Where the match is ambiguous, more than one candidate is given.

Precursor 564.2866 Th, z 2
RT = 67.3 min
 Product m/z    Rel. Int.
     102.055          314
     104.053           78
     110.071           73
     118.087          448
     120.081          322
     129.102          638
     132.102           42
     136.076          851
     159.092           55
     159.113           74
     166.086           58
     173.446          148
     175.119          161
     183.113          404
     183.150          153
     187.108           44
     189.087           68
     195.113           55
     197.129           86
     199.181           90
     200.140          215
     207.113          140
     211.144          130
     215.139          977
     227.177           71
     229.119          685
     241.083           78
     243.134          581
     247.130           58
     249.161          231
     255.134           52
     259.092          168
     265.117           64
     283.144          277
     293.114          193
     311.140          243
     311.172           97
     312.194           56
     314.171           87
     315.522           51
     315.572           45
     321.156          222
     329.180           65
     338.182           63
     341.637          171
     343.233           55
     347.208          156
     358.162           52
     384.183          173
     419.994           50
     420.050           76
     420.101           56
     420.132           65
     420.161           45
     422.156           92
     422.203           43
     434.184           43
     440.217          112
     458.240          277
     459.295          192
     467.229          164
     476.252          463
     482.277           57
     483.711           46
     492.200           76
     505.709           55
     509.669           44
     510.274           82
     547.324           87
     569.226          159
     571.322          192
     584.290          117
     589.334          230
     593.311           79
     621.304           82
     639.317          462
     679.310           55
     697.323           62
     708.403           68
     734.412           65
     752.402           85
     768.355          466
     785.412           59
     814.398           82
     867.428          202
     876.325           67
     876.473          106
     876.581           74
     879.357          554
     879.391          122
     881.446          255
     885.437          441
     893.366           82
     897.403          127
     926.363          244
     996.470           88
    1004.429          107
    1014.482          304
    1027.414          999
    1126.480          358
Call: IEAKFYEEV
Est. probability: 99%
Other candidates: none in contention
Modifications: none
Chemical formula: C53H78N10O17
Calculated mass: 1126.5546 Da
Share of listed intensity explained: 41%
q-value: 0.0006
Precursor neutral mass: 1126.559 Da
Stretches of unproven order: K4-F5
Peak annotations: 118.09 [y1], 247.13 [y2], 814.40 [y6], 885.44 [y7], 1014.48 [y8], 243.13 [b2], 314.17 [b3], 589.33 [b5], 752.40 [b6], 881.45 [b7], 229.12 [y2-H2O], 358.16 [y3-H2O], 867.43 [y7-H2O], 996.47 [y8-H2O], 571.32 [b5-H2O], 215.14 [a2], 311.17 [int EAK-H2O], 329.18 [int EAK], 347.21 [int AKF], 422.16 [int YEE], 476.25 [int EAKF], 510.27 [int AKFY], 569.23 [int FYEE], 102.06 [immonium E], 120.08 [immonium F], 136.08 [immonium Y]

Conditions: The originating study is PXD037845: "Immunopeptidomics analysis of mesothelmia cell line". This one is from Homo sapiens. These peptides were analyzed without prior protease digestion. The experiment used Orbitrap Fusion as its mass spectrometer.